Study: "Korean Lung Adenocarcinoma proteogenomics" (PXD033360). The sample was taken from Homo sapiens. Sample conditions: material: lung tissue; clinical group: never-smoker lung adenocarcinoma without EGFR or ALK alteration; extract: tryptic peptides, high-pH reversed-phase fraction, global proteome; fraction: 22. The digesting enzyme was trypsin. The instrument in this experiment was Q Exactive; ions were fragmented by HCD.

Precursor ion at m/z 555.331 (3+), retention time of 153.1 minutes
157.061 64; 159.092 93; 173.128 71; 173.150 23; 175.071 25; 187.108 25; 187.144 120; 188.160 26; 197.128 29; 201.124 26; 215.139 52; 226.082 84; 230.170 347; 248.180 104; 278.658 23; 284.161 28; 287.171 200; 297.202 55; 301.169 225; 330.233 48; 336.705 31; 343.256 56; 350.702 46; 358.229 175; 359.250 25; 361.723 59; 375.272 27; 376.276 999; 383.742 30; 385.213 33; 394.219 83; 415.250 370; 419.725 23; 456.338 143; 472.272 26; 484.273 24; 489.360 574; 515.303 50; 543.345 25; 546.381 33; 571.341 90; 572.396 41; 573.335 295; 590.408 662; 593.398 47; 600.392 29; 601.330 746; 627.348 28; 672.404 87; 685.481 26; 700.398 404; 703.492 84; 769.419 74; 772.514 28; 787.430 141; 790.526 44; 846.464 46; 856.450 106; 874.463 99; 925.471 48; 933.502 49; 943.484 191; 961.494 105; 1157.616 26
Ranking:
  [+229.1629]-QGWVSSSLTLK[+229.1629] (0.99)
PTMs: a TMT 6/10/11-plex tag on the N-terminus and a TMT 6/10/11-plex tag on K11
Formula: C70[13C]8H128N16[15N]2O21
Share of listed intensity explained: 79%
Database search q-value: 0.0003
Protein match: Basal cell adhesion molecule (BCAM, P50895)
Residues whose order the peaks leave open: none
Peak annotations: {"376.276": "y1", "601.330": "b3", "590.408": "y3", "489.360": "y2", "700.398": "b4", "415.250": "b2", "230.170": "cleaved tag", "573.335": "a3", "943.484": "b7-H2O", "358.229": "b1", "787.430": "b5", "187.144": "internal LT-CO", "856.450": "b6-H2O", "961.494": "b7", "874.463": "b6", "159.092": "immonium W", "672.404": "a4", "703.492": "y4", "769.419": "b5-H2O", "173.128": "internal SL-CO", "157.061": "internal SS-H2O", "215.139": "internal LT", "933.502": "a7", "330.233": "a1", "846.464": "a6", "790.526": "y5", "572.396": "y3-H2O", "197.128": "internal LT-H2O", "772.514": "y5-H2O", "1157.616": "b9-H2O", "685.481": "y4-H2O", "201.124": "internal SL", "359.250": "y1-NH3", "187.108": "internal VS", "175.071": "internal SS"}